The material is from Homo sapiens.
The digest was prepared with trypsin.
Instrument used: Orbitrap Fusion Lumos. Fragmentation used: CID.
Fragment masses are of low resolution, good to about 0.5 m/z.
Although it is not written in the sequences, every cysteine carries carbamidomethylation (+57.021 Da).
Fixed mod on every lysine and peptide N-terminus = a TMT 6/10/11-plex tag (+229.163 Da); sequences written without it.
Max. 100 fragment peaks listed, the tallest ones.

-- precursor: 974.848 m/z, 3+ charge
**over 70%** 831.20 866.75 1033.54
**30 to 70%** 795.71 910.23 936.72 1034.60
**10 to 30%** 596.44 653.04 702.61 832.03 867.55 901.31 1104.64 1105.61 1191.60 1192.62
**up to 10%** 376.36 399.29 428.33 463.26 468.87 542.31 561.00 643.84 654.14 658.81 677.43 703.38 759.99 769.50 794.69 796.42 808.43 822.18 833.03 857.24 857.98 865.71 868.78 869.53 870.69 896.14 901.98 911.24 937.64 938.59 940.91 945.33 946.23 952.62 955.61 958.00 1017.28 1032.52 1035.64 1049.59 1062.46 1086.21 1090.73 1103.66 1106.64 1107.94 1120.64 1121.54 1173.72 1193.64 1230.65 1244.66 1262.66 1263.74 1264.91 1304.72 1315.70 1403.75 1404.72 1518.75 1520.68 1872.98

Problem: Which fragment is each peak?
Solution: 463.26 = y2; 596.44 = y9²⁺ or b10²⁺; 653.04 = b11²⁺; 702.61 = b12²⁺; 759.99 = b13²⁺; 795.71 = b14²⁺; 831.20 = b15²⁺; 866.75 = y15²⁺ or b16²⁺; 910.23 = b17²⁺; 936.72 = b18-H2O²⁺ or y6; 1032.52 = b8-NH3; 1033.54 = y7; 1034.60 = y7 isotope; 1049.59 = b8; 1104.64 = y8; 1105.61 = y8 isotope; 1191.60 = y9 or b10; 1244.66 = y10-H2O; 1262.66 = y10; 1263.74 = y10 isotope; 1304.72 = b11; 1403.75 = b12

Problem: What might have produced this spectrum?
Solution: YNTAADALAALVDAAASAPQMDVSK (confidence 99%)

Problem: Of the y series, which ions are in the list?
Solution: y2, y7, y8 and y10.